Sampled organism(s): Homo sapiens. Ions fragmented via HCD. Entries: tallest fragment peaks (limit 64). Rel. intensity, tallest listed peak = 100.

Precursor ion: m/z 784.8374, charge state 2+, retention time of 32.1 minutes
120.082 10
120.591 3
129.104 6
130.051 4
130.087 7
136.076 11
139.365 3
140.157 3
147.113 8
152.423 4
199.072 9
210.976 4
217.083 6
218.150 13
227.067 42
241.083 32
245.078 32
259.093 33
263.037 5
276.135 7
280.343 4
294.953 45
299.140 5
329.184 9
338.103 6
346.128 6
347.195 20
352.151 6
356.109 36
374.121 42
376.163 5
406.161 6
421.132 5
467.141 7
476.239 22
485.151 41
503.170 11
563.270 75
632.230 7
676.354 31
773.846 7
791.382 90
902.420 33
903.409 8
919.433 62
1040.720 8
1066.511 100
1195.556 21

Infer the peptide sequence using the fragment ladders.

At charge 2+, a precursor m/z of 784.8374 gives a neutral mass of 1567.660 Da.

Reading from the C-terminal end, the y series starts at water plus a proton (19.018):
y1 147.113: +128.095 = K
y2 218.150: +71.037 = A
y3 347.195: +129.045 = E
y4 476.239: +129.044 = E
y5 563.270: +87.031 = S
y6 676.354: +113.084 = L/I
y7 791.382: +115.028 = D
y8 919.433: +128.051 = Q
y9 1066.511: +147.078 = F
y10 1195.556: +129.045 = E
Last y ion to MH+: 373.11 = a gap (residues unknown)

b series, read from the N-terminus, starting from a proton (1.007):
b2 245.078: +244.071 = perhaps D + E, or M(+15.99) + P (order unknown)
b3 374.121: +129.043 = E
b4 503.170: +129.049 = E

Result: <244.071>EEFQDLSEEAK, incomplete where a mass is shown. Each L may be isoleucine.

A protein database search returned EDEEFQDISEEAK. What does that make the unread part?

244.071 Da is ED, whose residues add up to 244.070.
Its calculated mass is 1567.653 Da, and the precursor gives 1567.660.

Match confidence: 0.99
Assignments: immonium F at 120.082, y1-H2O at 129.104, y1-NH3 at 130.087, y1 at 147.113, a2 at 217.083, y2 at 218.150, b2-H2O at 227.067, int. EE-H2O at 241.083, b2 at 245.078, int. EE at 259.093, int. FQ at 276.135, y3-H2O at 329.184, a3 at 346.128, y3 at 347.195, b3-H2O at 356.109, b3 at 374.121, int. EEF at 406.161, y4 at 476.239, b4-H2O at 485.151, b4 at 503.170, y5 at 563.270, b5-H2O at 632.230, y6 at 676.354, y7 at 791.382, y8-NH3 at 902.420, y8 at 919.433, y9 at 1066.511, y10 at 1195.556